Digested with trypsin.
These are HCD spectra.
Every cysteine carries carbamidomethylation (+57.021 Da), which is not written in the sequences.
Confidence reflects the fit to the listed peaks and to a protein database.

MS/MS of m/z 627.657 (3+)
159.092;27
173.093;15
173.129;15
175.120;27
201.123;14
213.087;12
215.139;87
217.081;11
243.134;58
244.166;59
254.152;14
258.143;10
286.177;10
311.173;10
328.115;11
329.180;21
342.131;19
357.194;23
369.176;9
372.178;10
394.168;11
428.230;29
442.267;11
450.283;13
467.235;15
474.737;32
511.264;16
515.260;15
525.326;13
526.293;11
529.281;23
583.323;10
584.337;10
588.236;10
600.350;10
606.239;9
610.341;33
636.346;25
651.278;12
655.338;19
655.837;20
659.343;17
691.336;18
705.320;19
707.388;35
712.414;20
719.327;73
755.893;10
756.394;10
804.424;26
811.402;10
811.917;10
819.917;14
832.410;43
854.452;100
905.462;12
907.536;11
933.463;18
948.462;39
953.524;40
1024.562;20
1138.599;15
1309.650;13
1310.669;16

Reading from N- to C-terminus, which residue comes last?
Arginine [R].

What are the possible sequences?
IEESLGNNAVFAGEKFR, probability 0.99

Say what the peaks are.
175.120: y1
215.139: a2
243.134: b2
372.178: b3
450.283: y3
636.346: y5
655.338: y12++
655.837: y12++ M+1
707.388: y6
811.402: y15-NH3++
819.917: y15++
854.452: y7
953.524: y8
1024.562: y9
1138.599: y10

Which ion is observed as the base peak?
Assignment for m/z 854.452: y7, i.e. the last 7 residues (FAGEKFR), charge 1+.